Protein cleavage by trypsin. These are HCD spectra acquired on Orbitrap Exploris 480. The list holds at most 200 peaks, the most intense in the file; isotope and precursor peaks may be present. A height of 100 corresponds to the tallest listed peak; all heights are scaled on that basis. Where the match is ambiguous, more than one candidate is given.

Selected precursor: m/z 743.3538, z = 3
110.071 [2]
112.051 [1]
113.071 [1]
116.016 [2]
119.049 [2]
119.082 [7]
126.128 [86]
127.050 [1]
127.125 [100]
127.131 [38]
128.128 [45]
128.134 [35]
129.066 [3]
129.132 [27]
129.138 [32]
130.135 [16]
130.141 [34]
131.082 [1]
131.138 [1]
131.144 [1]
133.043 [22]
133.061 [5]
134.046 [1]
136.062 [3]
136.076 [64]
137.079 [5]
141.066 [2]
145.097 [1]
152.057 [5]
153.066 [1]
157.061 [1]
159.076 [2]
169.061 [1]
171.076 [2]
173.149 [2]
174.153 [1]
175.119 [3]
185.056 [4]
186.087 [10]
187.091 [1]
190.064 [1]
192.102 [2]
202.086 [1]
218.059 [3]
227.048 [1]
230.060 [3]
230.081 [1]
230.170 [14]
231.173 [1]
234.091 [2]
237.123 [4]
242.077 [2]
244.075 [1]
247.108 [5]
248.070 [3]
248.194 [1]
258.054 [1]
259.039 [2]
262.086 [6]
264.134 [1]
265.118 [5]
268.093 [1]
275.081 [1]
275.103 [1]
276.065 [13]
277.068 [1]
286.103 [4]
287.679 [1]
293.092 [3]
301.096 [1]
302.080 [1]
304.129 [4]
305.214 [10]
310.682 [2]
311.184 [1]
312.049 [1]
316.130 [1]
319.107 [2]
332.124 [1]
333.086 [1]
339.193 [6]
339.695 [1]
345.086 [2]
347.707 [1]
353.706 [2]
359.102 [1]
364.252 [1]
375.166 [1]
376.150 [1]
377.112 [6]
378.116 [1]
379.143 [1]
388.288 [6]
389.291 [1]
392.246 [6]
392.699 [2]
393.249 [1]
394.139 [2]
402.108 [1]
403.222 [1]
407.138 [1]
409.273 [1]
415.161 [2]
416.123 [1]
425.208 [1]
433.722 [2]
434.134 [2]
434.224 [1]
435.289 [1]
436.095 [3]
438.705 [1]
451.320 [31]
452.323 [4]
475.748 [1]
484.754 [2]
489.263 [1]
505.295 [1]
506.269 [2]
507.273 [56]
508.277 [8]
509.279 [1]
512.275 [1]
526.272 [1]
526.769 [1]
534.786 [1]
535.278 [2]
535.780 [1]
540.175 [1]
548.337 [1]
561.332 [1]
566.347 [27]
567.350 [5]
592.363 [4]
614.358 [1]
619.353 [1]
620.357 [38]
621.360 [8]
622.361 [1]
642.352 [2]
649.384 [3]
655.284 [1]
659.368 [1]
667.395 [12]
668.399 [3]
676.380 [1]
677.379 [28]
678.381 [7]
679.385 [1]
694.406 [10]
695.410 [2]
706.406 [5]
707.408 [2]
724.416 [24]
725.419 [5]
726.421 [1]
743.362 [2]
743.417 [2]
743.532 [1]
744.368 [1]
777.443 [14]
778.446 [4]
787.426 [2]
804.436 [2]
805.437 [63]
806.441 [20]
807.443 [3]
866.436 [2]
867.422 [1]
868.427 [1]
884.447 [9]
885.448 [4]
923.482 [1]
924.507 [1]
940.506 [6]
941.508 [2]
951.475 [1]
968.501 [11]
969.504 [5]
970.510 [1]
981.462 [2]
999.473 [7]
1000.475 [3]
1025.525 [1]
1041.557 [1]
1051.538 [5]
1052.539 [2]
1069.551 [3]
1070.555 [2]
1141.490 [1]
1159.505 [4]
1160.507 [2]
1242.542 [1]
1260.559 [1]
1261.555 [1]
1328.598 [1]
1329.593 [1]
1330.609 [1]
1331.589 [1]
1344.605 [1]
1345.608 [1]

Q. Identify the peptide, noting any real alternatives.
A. [TMTpro]-SDIGQYTC[Carbamidomethyl]DC[Carbamidomethyl]GTDK[TMTpro]
Match probability: 0.99
Alternative assignments: none

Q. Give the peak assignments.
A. 126.128 is reporter ion | 127.125 is reporter ion | 127.131 is reporter ion | 128.128 is reporter ion | 128.134 is reporter ion | 129.132 is reporter ion | 129.138 is reporter ion | 130.135 is reporter ion | 130.141 is reporter ion | 131.082 is internal GT-CO | 131.138 is reporter ion | 131.144 is reporter ion | 133.043 is C(cam) immonium | 134.046 is C(cam) immonium M+1 | 136.076 is Y immonium | 137.079 is Y immonium M+1 | 141.066 is internal GT-H2O | 159.076 is internal GT | 186.087 is internal GQ | 187.091 is internal GQ M+1 | 190.064 is internal C[Carbamidomethyl]G-CO | 218.059 is internal C[Carbamidomethyl]G | 234.091 is internal TC[Carbamidomethyl]-CO | 237.123 is internal YT-CO | 244.075 is internal TC[Carbamidomethyl]-H2O | 247.108 is internal YT-H2O | 248.070 is internal C[Carbamidomethyl]D-CO | 262.086 is internal TC[Carbamidomethyl] | 265.118 is internal YT | 276.065 is internal C[Carbamidomethyl]D | 277.068 is internal C[Carbamidomethyl]D M+1 | 301.096 is internal C[Carbamidomethyl]GT-H2O | 305.214 is whole tag | 319.107 is internal C[Carbamidomethyl]GT | 333.086 is internal DC[Carbamidomethyl]G | 353.706 is y4-H2O++ | 359.102 is internal TC[Carbamidomethyl]D-H2O | 364.252 is a1 | 377.112 is internal TC[Carbamidomethyl]D | 378.116 is internal TC[Carbamidomethyl]D M+1 | 392.246 is b1 | 393.249 is b1 M+1 | 433.722 is y5-H2O++ | 434.134 is internal DC[Carbamidomethyl]GT | 434.224 is y5-H2O++ M+1 | 436.095 is internal C[Carbamidomethyl]DC[Carbamidomethyl] | 451.320 is y1 | 452.323 is y1 M+1 | 489.263 is b2-H2O | 507.273 is b2 | 508.277 is b2 M+1 | 509.279 is b2 M+2 | 540.175 is internal YTC[Carbamidomethyl]D | 548.337 is y2-H2O | 566.347 is y2 | 567.350 is y2 M+1 | 592.363 is a3 | 620.357 is b3 | 621.360 is b3 M+1 | 622.361 is b3 M+2 | 649.384 is y3-H2O | 659.368 is b4-H2O | 667.395 is y3 | 668.399 is y3 M+1 | 677.379 is b4 | 678.381 is b4 M+1 | 679.385 is b4 M+2 | 706.406 is y4-H2O | 707.408 is y4-H2O M+1 | 724.416 is y4 | 725.419 is y4 M+1 | 726.421 is y4 M+2 | 777.443 is a5 | 778.446 is a5 M+1 | 787.426 is b5-H2O | 805.437 is b5 | 806.441 is b5 M+1 | 807.443 is b5 M+2 | 866.436 is y5-H2O | 867.422 is y5-NH3 | 868.427 is y5-NH3 M+1 | 884.447 is y5 | 885.448 is y5 M+1 | 940.506 is a6 | 941.508 is a6 M+1 | 951.475 is b6-NH3 | 968.501 is b6 | 969.504 is b6 M+1 | 970.510 is b6 M+2 | 981.462 is y6-H2O | 999.473 is y6 | 1000.475 is y6 M+1 | 1041.557 is a7 | 1051.538 is b7-H2O | 1052.539 is b7-H2O M+1 | 1069.551 is b7 | 1070.555 is b7 M+1 | 1141.490 is y7-H2O | 1159.505 is y7 | 1160.507 is y7 M+1 | 1242.542 is y8-H2O | 1260.559 is y8 | 1261.555 is y8 M+1 | 1344.605 is b9 | 1345.608 is b9 M+1

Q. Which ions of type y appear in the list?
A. y1, y2, y3, y4, y5, y6, y7 and y8.

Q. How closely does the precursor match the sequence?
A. The error is +0.6 ppm relative to the theoretical m/z of 743.3534.